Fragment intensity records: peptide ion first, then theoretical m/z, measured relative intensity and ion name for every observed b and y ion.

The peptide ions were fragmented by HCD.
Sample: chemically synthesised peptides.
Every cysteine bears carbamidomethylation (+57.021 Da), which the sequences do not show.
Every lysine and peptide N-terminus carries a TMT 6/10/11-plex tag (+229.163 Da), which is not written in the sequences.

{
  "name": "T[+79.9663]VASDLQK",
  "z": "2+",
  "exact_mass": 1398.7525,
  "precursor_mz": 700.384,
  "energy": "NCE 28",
  "peaks": [[376.276,61,"y1"],[411.184,69,"b1"],[504.334,24,"y2"],[510.253,22,"b2"],[581.290,26,"b3"],[617.418,100,"y3"],[732.445,15,"y4"],[783.349,42,"b5"],[819.477,34,"y5"],[890.514,43,"y6"],[896.433,6,"b6"],[989.583,52,"y7"],[1024.491,12,"b7"]]
}

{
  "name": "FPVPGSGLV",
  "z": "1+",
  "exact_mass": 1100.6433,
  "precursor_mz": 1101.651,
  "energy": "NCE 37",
  "peaks": [[231.170,2,"y2"],[375.224,1,"y4"],[377.239,100,"b1"],[432.245,1,"y5"],[474.291,49,"b2"],[529.298,46,"y6"],[573.360,40,"b3"],[628.366,1,"y7"],[725.419,2,"y8"],[727.434,2,"b5"],[814.466,2,"b6"],[871.488,2,"b7"],[984.572,1,"b8"]]
}

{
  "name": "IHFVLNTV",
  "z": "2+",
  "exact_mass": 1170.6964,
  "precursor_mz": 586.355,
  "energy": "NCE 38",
  "peaks": [[110.071,2,"H immonium"],[118.086,3,"y1"],[219.134,16,"y2"],[333.177,2,"y3"],[343.254,23,"b1"],[363.729,56,"b4²⁺"],[420.271,16,"b5²⁺"],[477.292,11,"b6²⁺"],[480.313,100,"b2"],[527.816,2,"b7²⁺"],[627.382,72,"b3"],[726.450,53,"b4"],[839.534,14,"b5"],[953.577,6,"b6"]]
}

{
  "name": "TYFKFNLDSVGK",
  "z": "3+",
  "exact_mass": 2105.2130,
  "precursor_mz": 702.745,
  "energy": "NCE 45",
  "peaks": [[331.218,80,"b1"],[376.276,42,"y1"],[433.297,100,"y2"],[494.281,67,"b2"],[499.807,22,"b4²⁺"],[532.366,26,"y3"],[573.342,10,"b5²⁺"],[619.398,89,"y4"],[630.363,32,"b6²⁺"],[641.350,44,"b3"],[686.905,5,"b7²⁺"],[733.443,4,"y9²⁺"],[734.425,34,"y5"],[744.419,41,"b8²⁺"],[787.935,5,"b9²⁺"],[806.977,2,"y10²⁺"],[847.509,25,"y6"],[888.508,5,"y11²⁺"],[961.552,24,"y7"],[998.608,8,"b4"],[1108.620,14,"y8"],[1145.676,3,"b5"],[1259.719,6,"b6"],[1487.830,4,"b8"]]
}

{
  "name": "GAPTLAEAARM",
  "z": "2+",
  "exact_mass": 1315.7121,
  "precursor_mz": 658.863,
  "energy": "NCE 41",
  "peaks": [[150.058,5,"y1"],[287.192,87,"b1"],[306.159,12,"y2"],[358.229,100,"b2"],[377.197,9,"y3"],[448.234,59,"y4"],[455.282,5,"b3"],[556.329,61,"b4"],[577.276,7,"y5"],[584.338,14,"b10²⁺"],[648.313,11,"y6"],[669.413,63,"b5"],[740.450,46,"b6"],[761.397,7,"y7"],[862.445,5,"y8"],[869.493,29,"b7"],[940.530,11,"b8"],[959.498,32,"y9"],[1030.535,22,"y10"]]
}

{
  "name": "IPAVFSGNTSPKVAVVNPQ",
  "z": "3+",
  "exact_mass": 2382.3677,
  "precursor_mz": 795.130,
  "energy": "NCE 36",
  "peaks": [[147.076,24,"y1"],[244.129,100,"y2"],[343.254,49,"b1"],[358.172,8,"y3"],[511.344,8,"b3"],[610.413,21,"b4"],[757.481,9,"b5"],[829.488,10,"b12²⁺"],[844.513,4,"b6"],[879.022,12,"b13²⁺"],[901.534,5,"b7"],[914.540,26,"b14²⁺"],[964.074,17,"b15²⁺"],[1013.609,9,"b16²⁺"],[1015.577,3,"b8"],[1070.630,11,"b17²⁺"],[1203.657,3,"b10"]]
}

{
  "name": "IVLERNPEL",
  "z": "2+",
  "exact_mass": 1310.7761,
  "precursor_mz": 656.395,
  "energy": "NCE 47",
  "peaks": [[132.102,5,"y1"],[261.145,5,"y2"],[343.254,98,"b1"],[358.197,33,"y3"],[420.779,29,"b5²⁺"],[442.323,100,"b2"],[472.240,4,"y4"],[477.800,6,"b6²⁺"],[526.327,2,"b7²⁺"],[555.407,56,"b3"],[590.848,2,"b8²⁺"],[628.341,13,"y5"],[684.449,35,"b4"],[757.384,8,"y6"],[840.550,2,"b5"],[870.468,5,"y7"],[969.536,13,"y8"]]
}

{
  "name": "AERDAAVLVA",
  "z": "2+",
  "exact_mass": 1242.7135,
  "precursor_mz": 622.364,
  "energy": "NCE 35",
  "peaks": [[189.123,11,"y2"],[301.207,1,"b1"],[302.207,1,"y3"],[386.711,2,"b5²⁺"],[422.230,9,"b6²⁺"],[430.250,1,"b2"],[471.764,38,"b7²⁺"],[472.264,16,"y9²⁺"],[528.306,100,"b8²⁺"],[577.840,61,"b9²⁺"],[586.351,2,"b3"],[701.378,2,"b4"],[814.478,1,"y8"],[843.452,3,"b6"],[942.521,12,"b7"],[943.521,6,"y9"],[1055.605,13,"b8"]]
}

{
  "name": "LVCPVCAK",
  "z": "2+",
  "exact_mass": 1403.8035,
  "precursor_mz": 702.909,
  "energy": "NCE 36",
  "peaks": [[343.254,96,"b1"],[376.276,33,"y1"],[402.236,3,"y5²⁺"],[442.323,72,"b2"],[447.313,26,"y2"],[482.251,4,"y6²⁺"],[602.353,61,"b3"],[607.344,50,"y3"],[699.406,5,"b4"],[706.412,10,"y4"],[798.474,16,"b5"],[803.465,100,"y5"],[958.505,11,"b6"],[963.495,64,"y6"],[1029.542,8,"b7"],[1062.564,41,"y7"]]
}

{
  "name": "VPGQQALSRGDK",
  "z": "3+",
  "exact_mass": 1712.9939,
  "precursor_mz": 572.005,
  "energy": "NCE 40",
  "peaks": [[329.239,51,"b1"],[376.276,23,"y1"],[396.232,2,"y5²⁺"],[452.774,1,"y6²⁺"],[483.313,7,"b3"],[488.293,2,"y7²⁺"],[491.303,3,"y2"],[548.324,16,"y3"],[552.322,2,"y8²⁺"],[583.846,2,"b9²⁺"],[611.371,11,"b4"],[616.351,3,"y9²⁺"],[644.862,6,"y10²⁺"],[669.870,6,"b11²⁺"],[693.389,100,"y11²⁺"],[739.430,5,"b5"],[791.457,1,"y5"],[810.467,7,"b6"],[904.541,1,"y6"],[975.578,2,"y7"],[1103.637,1,"y8"],[1288.717,1,"y10"],[1385.770,3,"y11"]]
}

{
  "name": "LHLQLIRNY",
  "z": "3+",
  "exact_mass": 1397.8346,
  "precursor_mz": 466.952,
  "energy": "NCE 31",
  "peaks": [[182.081,2,"y1"],[240.660,20,"b2²⁺"],[297.202,5,"b3²⁺"],[343.254,28,"b1"],[361.232,22,"b4²⁺"],[417.774,4,"b5²⁺"],[452.225,8,"y3"],[480.313,100,"b2"],[528.801,1,"y8²⁺"],[552.366,2,"b7²⁺"],[565.309,28,"y4"],[593.397,22,"b3"],[678.393,58,"y5"],[721.456,3,"b4"],[806.452,47,"y6"],[919.536,7,"y7"]]
}